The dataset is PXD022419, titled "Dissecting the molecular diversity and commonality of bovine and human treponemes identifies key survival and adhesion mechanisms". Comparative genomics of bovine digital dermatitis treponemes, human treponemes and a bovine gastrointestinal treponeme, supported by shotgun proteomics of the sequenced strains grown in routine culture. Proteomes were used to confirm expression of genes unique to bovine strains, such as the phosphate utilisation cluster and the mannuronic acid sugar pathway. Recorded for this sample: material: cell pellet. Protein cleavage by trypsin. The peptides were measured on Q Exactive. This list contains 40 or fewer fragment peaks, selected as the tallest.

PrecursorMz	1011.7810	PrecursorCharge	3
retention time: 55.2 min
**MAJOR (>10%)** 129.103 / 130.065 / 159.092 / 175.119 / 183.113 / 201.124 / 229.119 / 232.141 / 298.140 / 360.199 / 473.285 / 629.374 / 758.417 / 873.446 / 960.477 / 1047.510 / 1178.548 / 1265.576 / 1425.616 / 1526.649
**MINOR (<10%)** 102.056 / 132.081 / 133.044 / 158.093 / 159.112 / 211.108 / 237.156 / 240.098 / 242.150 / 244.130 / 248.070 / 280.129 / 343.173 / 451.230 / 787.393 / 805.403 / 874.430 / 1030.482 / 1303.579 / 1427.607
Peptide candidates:
1. EVSVDKFENEGSWTC(cam)SMSSDEGVIQGR [0.99]
Error: +2.8 ppm; Explained intensity: 84%; Bonds covered: 15 of 26; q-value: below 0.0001; Protein match: Flagellar filament outer layer protein FlaA (HMPREF9195_00015, A0AA87NS52); Residues whose order the peaks leave open: E1-V2, S3-F7, E8-W13, G22-V23
Assigned peaks: 1047.510 = y_10; 159.092 = immonium W; 960.477 = y_9; 758.417 = y_7; 629.374 = y_6; 473.285 = y_4; 201.124 = a_2; 360.199 = y_3; 1178.548 = y_11; 232.141 = y_2; 1425.616 = y_13; 1265.576 = y_12; 1526.649 = y_14; 873.446 = y_8; 175.119 = y_1; 298.140 = b_3-H2O; 229.119 = b_2; 133.044 = immonium C(cam); 242.150 = int. IQ; 787.393 = b_7-H2O; 1030.482 = b_9-H2O; 1303.579 = b_12-H2O; 244.130 = int. DK; 102.056 = a_1; 211.108 = b_2-H2O; 805.403 = b_7; 158.093 = y_1-NH3; 248.070 = int. C(cam)S; 343.173 = y_3-NH3